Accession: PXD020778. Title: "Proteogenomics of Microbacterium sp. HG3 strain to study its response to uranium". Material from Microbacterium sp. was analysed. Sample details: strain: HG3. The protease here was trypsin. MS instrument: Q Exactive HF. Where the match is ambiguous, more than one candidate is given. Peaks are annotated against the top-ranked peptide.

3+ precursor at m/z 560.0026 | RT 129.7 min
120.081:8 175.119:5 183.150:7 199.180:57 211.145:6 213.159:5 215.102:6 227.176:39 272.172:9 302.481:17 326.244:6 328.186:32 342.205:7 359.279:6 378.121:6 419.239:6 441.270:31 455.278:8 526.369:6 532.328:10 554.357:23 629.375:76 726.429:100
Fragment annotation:
120.081,immonium F
175.119,y(1)
183.150,PL-CO internal
199.180,a(2)
211.145,PL internal
213.159,VL internal
215.102,DV internal
227.176,b(2)
272.172,y(2)
326.244,VLL internal
328.186,LDV internal
342.205,ILD internal
419.239,y(3)
441.270,ILDV internal
532.328,y(4)
554.357,b(5)
629.375,y(5)
726.429,y(6)
Assignment: LILDVLLGDPPLFPR
Confidence: confident
Not ruled out: none found
PTMs: none
Molecular formula: C81H132N18O20
Share of listed intensity explained: 91%
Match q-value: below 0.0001
Precursor neutral mass: 1676.986 Da